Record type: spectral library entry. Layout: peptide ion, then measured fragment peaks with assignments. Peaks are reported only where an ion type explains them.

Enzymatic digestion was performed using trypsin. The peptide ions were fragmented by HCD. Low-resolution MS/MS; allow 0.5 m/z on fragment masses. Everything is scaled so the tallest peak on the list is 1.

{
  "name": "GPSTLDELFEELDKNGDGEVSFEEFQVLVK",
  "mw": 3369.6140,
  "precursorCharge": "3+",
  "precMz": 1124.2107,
  "mz": [155.05,224.06,241.99,246.15,359.21,586.35,733.32,862.43,931.04,962.81,991.61,1077.34,1138.58,1141.96,1225.65,1324.67,1510.80,1682.82],
  "i": [1.000,0.500,0.683,0.822,0.803,0.446,0.600,0.377,0.472,0.484,0.431,0.340,0.455,0.379,0.739,0.683,0.377,0.408],
  "label": ["b2","b3-H2O","b3","y2","y3","y5","y6","y7","b17^2+","y17^2+","y8","y19^2+","y9","y20^2+","y10","y11","y13","y15"]
}
P(correct): 99%